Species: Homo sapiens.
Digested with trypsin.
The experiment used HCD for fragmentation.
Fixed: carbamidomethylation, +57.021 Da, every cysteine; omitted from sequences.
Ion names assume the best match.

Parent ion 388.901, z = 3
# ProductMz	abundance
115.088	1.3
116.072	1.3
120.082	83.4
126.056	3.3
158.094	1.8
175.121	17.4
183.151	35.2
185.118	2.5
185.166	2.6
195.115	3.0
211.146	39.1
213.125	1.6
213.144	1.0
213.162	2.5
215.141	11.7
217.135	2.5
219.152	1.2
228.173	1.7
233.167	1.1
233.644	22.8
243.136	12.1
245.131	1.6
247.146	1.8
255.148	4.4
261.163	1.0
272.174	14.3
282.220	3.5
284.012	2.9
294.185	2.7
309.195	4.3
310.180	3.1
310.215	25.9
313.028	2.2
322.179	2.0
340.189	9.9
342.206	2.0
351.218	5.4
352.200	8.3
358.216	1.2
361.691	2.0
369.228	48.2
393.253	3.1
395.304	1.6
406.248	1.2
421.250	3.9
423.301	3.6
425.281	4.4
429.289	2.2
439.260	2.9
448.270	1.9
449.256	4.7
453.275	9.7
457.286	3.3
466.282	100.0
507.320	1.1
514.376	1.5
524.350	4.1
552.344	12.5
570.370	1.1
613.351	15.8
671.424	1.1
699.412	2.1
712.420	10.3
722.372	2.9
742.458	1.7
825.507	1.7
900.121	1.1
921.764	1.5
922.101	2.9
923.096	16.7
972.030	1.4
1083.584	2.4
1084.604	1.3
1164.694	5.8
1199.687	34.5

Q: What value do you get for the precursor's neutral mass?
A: Applying (m/z − 1.00728) × 3 yields 1163.681 Da.

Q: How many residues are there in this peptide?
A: The peptide is 10 residues long.

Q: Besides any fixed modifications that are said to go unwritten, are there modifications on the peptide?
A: No reportable modification.

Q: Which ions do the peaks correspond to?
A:
* 175.12 = y1 +R
* 272.17 = y2 +P
* 369.23 = y3 +P
* 185.12 = y3++
* 466.28 = y4 +P
* 233.64 = y4++
* 613.35 = y5 +F
* 712.42 = y6 +V
* 825.51 = y7 +I
* 243.14 = b2 +LE
* 340.19 = b3 +P
* 453.28 = b4 +I
* 552.34 = b5 +V
* 699.41 = b6 +F
* 158.09 = y1-NH3
* 255.15 = y2-NH3
* 351.22 = y3-H2O
* 352.20 = y3-NH3
* 448.27 = y4-H2O
* 449.26 = y4-NH3
* 322.18 = b3-H2O
* 215.14 = a2
* 425.28 = a4
* 524.35 = a5
* 671.42 = a6
* 1164.69 = p
* 183.15 = internal-PI-CO
* 185.17 = internal-IV-CO
* 195.12 = internal-PP
* 211.15 = internal-PI
* 213.16 = internal-IV
* 217.14 = internal-FP-CO
* 219.15 = internal-VF-CO
* 245.13 = internal-FP
* 247.15 = internal-VF
* 310.22 = internal-PIV
* 439.26 = internal-EPIV
* 457.29 = internal-PIVF
* 120.08 = immonium F

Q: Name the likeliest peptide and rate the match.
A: LEPIVFPPPR (99%)

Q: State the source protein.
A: Testis-specific Y-encoded-like protein 6 (TSPYL6, Q8N831), residues 44 to 53.